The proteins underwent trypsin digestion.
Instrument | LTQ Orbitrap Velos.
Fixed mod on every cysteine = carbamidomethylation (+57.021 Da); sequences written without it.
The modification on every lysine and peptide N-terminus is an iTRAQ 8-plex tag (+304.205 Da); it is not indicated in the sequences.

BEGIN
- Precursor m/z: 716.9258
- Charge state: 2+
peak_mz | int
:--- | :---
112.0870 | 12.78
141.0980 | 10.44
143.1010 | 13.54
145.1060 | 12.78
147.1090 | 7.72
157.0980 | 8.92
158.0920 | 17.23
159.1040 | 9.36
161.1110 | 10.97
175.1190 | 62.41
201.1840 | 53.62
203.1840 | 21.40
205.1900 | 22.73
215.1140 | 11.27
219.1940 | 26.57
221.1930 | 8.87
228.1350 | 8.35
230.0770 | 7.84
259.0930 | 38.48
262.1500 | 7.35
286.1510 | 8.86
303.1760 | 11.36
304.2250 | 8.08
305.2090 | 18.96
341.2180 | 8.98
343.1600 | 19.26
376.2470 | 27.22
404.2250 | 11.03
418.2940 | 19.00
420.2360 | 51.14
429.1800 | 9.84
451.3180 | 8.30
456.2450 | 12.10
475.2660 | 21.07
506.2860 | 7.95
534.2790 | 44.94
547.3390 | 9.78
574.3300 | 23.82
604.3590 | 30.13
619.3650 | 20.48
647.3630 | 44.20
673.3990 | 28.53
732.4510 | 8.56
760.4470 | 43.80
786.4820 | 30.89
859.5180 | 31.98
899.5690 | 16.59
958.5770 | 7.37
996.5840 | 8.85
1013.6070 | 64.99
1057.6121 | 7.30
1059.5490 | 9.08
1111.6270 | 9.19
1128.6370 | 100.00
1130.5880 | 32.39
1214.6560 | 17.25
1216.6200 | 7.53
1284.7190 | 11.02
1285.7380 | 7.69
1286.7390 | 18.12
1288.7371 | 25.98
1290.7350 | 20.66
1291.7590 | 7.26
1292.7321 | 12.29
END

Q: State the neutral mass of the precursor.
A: That works out to 1431.837 Da: (m/z − 1.00728) × 2.

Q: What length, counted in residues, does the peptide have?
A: 11 residues in total.

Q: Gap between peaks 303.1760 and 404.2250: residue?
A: That is a gap of 101.0490, so it matches threonine (T) (residue mass 101.0477).

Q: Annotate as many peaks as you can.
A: imm. R-NH3 = 112.0870; y1-NH3 = 158.0920; y1 = 175.1190; y2-NH3 = 215.1140; int NL = 228.1350; y3-NH3 = 286.1510; y3 = 303.1760; int NLL = 341.2180; y4 = 404.2250; b1 = 420.2360; y5 = 475.2660; a2 = 506.2860; b2 = 534.2790; y6 = 574.3300; a3 = 619.3650; b3 = 647.3630; y7 = 673.3990; a4 = 732.4510; b4 = 760.4470; y8 = 786.4820; b5 = 859.5180; y9 = 899.5690; b6 = 958.5770; y10-NH3 = 996.5840; y10 = 1013.6070

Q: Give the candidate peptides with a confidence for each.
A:
- DNLLVVATAGR, 0.99

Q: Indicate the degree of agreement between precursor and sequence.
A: The error is +1.3 ppm, given a calculated m/z of 716.9249.

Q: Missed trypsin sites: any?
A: Missed cleavages: none.

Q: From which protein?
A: Uncharacterized protein (PHATRDRAFT_24439, B7FNW4), residues 177 to 187.